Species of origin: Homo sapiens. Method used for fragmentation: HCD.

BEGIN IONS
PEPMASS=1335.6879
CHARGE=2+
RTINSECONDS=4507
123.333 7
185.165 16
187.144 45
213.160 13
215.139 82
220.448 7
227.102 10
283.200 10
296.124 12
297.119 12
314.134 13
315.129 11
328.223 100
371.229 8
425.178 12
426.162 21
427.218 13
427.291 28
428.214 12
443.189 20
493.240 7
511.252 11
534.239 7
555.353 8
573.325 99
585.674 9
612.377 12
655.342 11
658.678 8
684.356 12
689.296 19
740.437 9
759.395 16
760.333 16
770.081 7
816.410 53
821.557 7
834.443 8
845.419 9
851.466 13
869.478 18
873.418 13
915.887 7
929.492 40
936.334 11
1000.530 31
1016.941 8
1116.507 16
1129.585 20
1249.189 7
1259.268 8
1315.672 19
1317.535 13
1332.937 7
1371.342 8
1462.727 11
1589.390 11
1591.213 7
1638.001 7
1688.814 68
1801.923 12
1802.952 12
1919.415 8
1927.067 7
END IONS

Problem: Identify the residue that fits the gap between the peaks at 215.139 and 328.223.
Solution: The gap comes to 113.084. The residue that fits is leucine or isoleucine (L/I), residue mass 113.084.

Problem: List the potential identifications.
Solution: TLLVQGQELPEFWEALGGEPSEIK, firm

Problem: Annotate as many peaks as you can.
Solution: 573.325 (y5), 759.395 (y7), 816.410 (y8), 929.492 (y9), 1000.530 (y10), 1129.585 (y11), 1315.672 (y12), 1462.727 (y13), 1688.814 (y15), 1801.923 (y16), 215.139 (b2), 328.223 (b3), 427.291 (b4), 555.353 (b5), 612.377 (b6), 740.437 (b7), 869.478 (b8), 371.229 (y3-H2O), 684.356 (y6-H2O), 851.466 (b8-H2O), 187.144 (a2), 185.165 (internal LV-CO), 213.160 (internal LV), 227.102 (internal PE), 296.124 (internal EPS-H2O), 297.119 (internal GQE-H2O), 314.134 (internal EPS), 315.129 (internal GQE), 427.218 (internal PSEI), 428.214 (internal GQEL), 443.189 (internal QGQE), 534.239 (internal FWEA), 689.296 (internal PEFWE), 760.333 (internal PEFWEA)

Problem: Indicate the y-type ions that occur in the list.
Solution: y5, y7, y8, y9, y10, y11, y12, y13, y15 and y16.